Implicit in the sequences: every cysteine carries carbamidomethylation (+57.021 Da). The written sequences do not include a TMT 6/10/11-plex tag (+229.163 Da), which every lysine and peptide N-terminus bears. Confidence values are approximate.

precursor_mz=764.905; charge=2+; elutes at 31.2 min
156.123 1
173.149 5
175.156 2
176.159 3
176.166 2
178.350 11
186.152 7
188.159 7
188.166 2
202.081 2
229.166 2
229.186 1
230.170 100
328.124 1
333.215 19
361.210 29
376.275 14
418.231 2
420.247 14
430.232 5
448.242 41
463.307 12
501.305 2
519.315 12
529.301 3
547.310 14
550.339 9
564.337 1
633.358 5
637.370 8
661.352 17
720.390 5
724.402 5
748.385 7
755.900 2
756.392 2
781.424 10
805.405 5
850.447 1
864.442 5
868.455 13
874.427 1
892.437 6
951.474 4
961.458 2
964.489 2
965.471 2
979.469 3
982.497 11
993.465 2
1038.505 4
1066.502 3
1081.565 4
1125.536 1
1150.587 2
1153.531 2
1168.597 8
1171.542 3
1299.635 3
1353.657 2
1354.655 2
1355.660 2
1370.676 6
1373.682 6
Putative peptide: MSVNSGSSSSK
Match confidence: high, 99%
Chemical formula: C56[13C]8H111N15[15N]2O23S
Bond coverage: 10 of 10
Residues whose order the peaks leave open: none
Fragment matches:
m/z 202.081: internal NS
m/z 230.170: cleaved tag
m/z 333.215: a1+
m/z 361.210: b1+
m/z 376.275: y1+
m/z 420.247: a2+
m/z 430.232: b2-H2O+
m/z 448.242: b2+
m/z 463.307: y2+
m/z 519.315: a3+
m/z 529.301: b3-H2O+
m/z 547.310: b3+
m/z 550.339: y3+
m/z 633.358: a4+
m/z 637.370: y4+
m/z 661.352: b4+
m/z 720.390: a5+
m/z 724.402: y5+
m/z 748.385: b5+
m/z 755.900: precursor-H2O++
m/z 756.392: precursor-NH3++
m/z 781.424: y6+
m/z 805.405: b6+
m/z 850.447: y7-H2O+
m/z 864.442: a7+
m/z 868.455: y7+
m/z 874.427: b7-H2O+
m/z 892.437: b7+
m/z 951.474: a8+
m/z 961.458: b8-H2O+
m/z 964.489: y8-H2O+
m/z 965.471: y8-NH3+
m/z 979.469: b8+
m/z 982.497: y8+
m/z 1038.505: a9+
m/z 1066.502: b9+
m/z 1081.565: y9+
m/z 1125.536: a10+
m/z 1150.587: y10-H2O+
m/z 1153.531: b10+
m/z 1168.597: y10+

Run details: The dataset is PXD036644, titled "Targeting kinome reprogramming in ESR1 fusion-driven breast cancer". Organisms in this study: Homo sapiens and Mus musculus. Experimental condition: material: patient-derived xenograft tumor; clinical group: ER-positive breast cancer; fraction: 05. Protein cleavage by trypsin. The measurements used LTQ Orbitrap as the mass spectrometer and HCD for fragmentation.